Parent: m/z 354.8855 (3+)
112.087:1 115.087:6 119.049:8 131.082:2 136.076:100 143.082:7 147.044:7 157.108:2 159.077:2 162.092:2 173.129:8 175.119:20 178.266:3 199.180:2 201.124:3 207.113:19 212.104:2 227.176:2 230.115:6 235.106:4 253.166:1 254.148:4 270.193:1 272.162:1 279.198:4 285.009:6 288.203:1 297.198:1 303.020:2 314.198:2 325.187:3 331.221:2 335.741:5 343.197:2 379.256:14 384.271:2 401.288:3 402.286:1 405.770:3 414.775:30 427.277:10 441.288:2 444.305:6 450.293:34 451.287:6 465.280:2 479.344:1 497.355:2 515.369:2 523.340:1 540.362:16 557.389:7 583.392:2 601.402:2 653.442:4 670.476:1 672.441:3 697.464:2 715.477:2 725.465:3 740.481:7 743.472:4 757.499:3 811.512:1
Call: YAASIIIRR
Estimated probability: 99%
Formula: C48H83N15O12
Precursor mass error: +0.1 ppm
Bond coverage: 8 of 8
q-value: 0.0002
Source protein: Adenosine kinase (ADK, P55263)
Taxon: Homo sapiens
Residues whose order the peaks leave open: none
Assigned peaks: y1 at 175.119 | y2 at 331.221 | y3 at 444.305 | y4 at 557.389 | y4^2 at 279.198 | y5 at 670.476 | y5^2 at 335.741 | y6 at 757.499 | y6^2 at 379.256 | y7^2 at 414.775 | y8^2 at 450.293 | b2 at 235.106 | y1-H2O at 157.108 | y2-NH3 at 314.198 | y3-NH3 at 427.277 | y4-NH3 at 540.362 | y5-NH3 at 653.442 | y6-NH3 at 740.481 | y7-NH3 at 811.512 | y7-H2O^2 at 405.770 | y8-H2O^2 at 441.288 | a2 at 207.113 | AA-CO internal at 115.087 | AS-CO internal at 131.082 | AA internal at 143.082 | AS internal at 159.077 | SI-CO internal at 173.129 | II-CO internal at 199.180 | SI internal at 201.124 | AAS-H2O internal at 212.104 | II internal at 227.176 | AAS internal at 230.115 | ASI-H2O internal at 254.148 | IR internal at 270.193 | ASI internal at 272.162 | AASI internal at 343.197 | immonium R-NH3 at 112.087 | immonium Y at 136.076

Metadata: The sample analysed here came from Homo sapiens. Conditions of this sample: clinical group: acute myeloid leukemia; extract: HLA-bound peptides (immunoprecipitation). No protease step here; the peptides were measured undigested. Fragmentation was done with HCD.